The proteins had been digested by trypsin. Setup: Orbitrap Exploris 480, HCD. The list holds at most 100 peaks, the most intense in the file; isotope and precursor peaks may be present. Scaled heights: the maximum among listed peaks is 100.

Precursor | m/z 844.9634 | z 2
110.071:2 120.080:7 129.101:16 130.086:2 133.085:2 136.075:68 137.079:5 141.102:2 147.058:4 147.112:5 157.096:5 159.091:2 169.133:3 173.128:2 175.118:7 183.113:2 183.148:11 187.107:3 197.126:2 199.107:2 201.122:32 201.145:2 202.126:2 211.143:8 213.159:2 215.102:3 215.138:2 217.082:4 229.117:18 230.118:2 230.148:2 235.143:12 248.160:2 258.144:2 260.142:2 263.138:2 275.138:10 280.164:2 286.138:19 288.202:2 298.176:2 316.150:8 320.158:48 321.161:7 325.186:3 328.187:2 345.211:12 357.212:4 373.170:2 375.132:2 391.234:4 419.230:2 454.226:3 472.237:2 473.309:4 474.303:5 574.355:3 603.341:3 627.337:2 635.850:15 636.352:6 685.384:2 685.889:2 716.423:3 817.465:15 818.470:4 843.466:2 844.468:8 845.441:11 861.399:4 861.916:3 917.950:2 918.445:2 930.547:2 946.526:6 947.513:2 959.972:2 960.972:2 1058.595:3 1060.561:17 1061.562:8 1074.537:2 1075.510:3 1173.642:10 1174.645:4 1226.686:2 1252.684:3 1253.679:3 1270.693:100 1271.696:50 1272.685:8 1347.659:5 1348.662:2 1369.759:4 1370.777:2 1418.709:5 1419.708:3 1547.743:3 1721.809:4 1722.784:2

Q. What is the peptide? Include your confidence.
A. GVYVPLNETIESVIR (very strong)

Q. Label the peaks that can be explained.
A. 175.118 (y1 +R) | 288.202 (y2 +I) | 474.303 (y4 +SV) | 603.341 (y5 +E) | 716.423 (y6 +I) | 817.465 (y7 +T) | 1060.561 (y9 +NE) | 1173.642 (y10 +L) | 1270.693 (y11 +P) | 635.850 (y11 2+) | 1369.759 (y12 +V) | 685.384 (y12 2+) | 157.096 (b2 +GV) | 320.158 (b3 +Y) | 419.230 (b4 +V) | 1252.684 (y11-H2O) | 1253.679 (y11-NH3) | 627.337 (y11-NH3 2+) | 129.101 (a2) | 391.234 (a4) | 169.133 (VP-CO internal) | 183.148 (PL-CO internal) | 187.107 (SV internal) | 197.126 (VP internal) | 211.143 (PL internal) | 213.159 (VI internal) | 215.138 (TI internal) | 217.082 (ES internal) | 235.143 (VY-CO internal) | 263.138 (VY internal) | 316.150 (ESV internal) | 325.186 (PLN internal) | 454.226 (PLNE internal) | 136.075 (immonium Y) | 137.079 (immonium Y isotope) | 321.161 (b3 isotope) | 636.352 (y11 2+ isotope) | 685.889 (y12 2+ isotope) | 818.470 (y7 isotope) | 1061.562 (y9 isotope) | 1174.645 (y10 isotope) | 1271.696 (y11 isotope)

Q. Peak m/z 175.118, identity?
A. The peak at m/z 175.118 is y1: the last residue (R), charge 1+.

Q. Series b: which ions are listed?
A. b2, b3 and b4.

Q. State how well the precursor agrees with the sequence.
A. Referenced to the computed m/z of 844.9645, the error is -1.3 ppm.

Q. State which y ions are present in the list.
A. y1, y2, y4, y5, y6, y7, y9, y10, y11 and y12.